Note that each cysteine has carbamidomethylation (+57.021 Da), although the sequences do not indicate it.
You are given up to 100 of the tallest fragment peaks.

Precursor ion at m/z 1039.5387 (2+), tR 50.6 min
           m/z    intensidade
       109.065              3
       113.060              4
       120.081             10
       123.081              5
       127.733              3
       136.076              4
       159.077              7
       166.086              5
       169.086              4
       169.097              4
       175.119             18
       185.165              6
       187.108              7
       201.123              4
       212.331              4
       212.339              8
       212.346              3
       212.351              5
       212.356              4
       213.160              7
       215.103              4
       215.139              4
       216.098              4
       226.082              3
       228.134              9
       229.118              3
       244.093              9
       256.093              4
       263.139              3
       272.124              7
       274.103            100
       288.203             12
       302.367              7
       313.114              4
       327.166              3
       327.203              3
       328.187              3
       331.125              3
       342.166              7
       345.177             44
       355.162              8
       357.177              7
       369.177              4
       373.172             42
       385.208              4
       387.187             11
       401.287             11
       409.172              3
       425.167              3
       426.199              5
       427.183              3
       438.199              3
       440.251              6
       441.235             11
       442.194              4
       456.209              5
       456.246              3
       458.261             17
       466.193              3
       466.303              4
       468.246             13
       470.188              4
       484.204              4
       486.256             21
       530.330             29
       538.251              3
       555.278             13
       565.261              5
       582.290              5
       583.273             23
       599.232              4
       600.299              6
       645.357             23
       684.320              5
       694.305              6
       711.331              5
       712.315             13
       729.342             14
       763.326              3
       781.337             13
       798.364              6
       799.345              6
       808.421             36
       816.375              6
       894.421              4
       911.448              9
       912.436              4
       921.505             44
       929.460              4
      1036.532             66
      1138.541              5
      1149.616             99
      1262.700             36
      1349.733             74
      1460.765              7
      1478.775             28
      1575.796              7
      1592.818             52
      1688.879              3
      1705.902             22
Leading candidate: TGDVLNESILDLYDEILR (confidence 0.50); TGDVLNESILDLYDELLR (confidence 0.50)
These differ only by I and L, which have the same mass.
Precursor neutral mass: 2077.063 Da
Assigned peaks (best match): 274.103 [b3]; 1149.616 [y9]; 1349.733 [y11]; 1036.532 [y8]; 1592.818 [y13]; 921.505 [y7]; 345.177 [a4]; 373.172 [b4]; 808.421 [y6]; 1262.700 [y10]; 530.330 [y4]; 1478.775 [y12]; 645.357 [y5]; 583.273 [b6-NH3]; 1705.902 [y14]; 486.256 [b5]; 175.119 [y1]; 458.261 [a5]; 729.342 [b7]; 468.246 [b5-H2O]; 712.315 [b7-NH3]; 288.203 [y2]; 401.287 [y3]; 244.093 [internal-NE]; 911.448 [b9-H2O]; 228.134 [internal-LN]; 355.162 [b4-H2O]; 187.108 [internal-DV-CO]; 357.177 [internal-LNE]; 159.077 [b2]; 272.124 [internal-GDV]; 1575.796 [y13-NH3]; 1460.765 [y12-H2O]; 213.160 [internal-VL]; 798.364 [b8-H2O]; 799.345 [b8-NH3]; 816.375 [b8]; 185.165 [internal-VL-CO]; 600.299 [b6]; 711.331 [b7-H2O]; 582.290 [b6-H2O]; 385.208 [internal-GDVL]; 929.460 [b9]; 313.114 [internal-NES-H2O]; 136.076 [immonium Y]; 256.093 [b3-H2O]; 912.436 [b9-NH3]; 216.098 [internal-NE-CO]; 201.123 [internal-SI]; 215.103 [internal-DV]; 328.187 [internal-DVL]; 1688.879 [y14-NH3]; 327.203 [internal-VLN]; 226.082 [internal-NE-H2O]; 456.246 [internal-VLNE]; 331.125 [internal-NES]; 229.118 [internal-LD]

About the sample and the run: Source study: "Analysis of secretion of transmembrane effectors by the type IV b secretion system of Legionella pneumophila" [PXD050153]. Source species: Legionella pneumophila. The protein sample was treated with trypsin for digestion. Instrument: Q Exactive, HCD.